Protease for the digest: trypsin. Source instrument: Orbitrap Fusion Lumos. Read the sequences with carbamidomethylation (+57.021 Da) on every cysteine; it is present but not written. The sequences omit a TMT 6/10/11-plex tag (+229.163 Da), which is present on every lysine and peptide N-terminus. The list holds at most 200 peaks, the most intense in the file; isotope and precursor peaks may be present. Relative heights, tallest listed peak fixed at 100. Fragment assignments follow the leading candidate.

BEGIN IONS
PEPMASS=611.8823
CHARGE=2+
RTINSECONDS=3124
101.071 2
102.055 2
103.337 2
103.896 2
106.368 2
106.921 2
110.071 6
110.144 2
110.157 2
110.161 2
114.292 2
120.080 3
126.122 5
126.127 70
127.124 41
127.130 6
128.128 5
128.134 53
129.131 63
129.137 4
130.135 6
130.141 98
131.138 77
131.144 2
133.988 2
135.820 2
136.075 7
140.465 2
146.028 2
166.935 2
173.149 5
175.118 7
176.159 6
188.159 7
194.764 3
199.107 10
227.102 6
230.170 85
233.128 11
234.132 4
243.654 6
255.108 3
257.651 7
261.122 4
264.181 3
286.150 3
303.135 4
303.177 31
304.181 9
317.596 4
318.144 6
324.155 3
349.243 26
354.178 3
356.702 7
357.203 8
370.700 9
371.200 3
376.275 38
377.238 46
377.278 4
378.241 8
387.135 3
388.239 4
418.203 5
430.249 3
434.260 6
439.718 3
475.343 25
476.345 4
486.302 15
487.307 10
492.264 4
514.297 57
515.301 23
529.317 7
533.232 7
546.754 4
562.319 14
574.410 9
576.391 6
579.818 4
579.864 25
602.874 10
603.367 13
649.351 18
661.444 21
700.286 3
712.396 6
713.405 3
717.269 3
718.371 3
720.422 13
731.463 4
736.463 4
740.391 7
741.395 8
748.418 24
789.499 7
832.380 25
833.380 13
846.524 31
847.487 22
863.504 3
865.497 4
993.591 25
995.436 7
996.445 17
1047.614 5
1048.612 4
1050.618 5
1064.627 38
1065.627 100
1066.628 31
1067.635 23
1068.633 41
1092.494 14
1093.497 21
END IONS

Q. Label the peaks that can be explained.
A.
376.28,y1
475.34,y2
574.41,y3
661.44,y4
789.50,y5
846.52,y6
377.24,b1
434.26,b2
562.32,b3
649.35,b4
748.42,b5
847.49,b6
349.24,a1
720.42,a5
602.87,prec-H2O++
603.37,prec-NH3++
101.07,Imm-Q
120.08,Imm-F
230.17,tag ion
126.12,reporter
126.13,reporter
127.12,reporter
127.13,reporter
128.13,reporter
128.13,reporter
129.13,reporter
129.14,reporter
130.14,reporter
130.14,reporter
131.14,reporter
131.14,reporter
377.28,y1 isotope
378.24,b1 isotope
476.35,y2 isotope

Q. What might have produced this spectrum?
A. FGQSVVK [99%]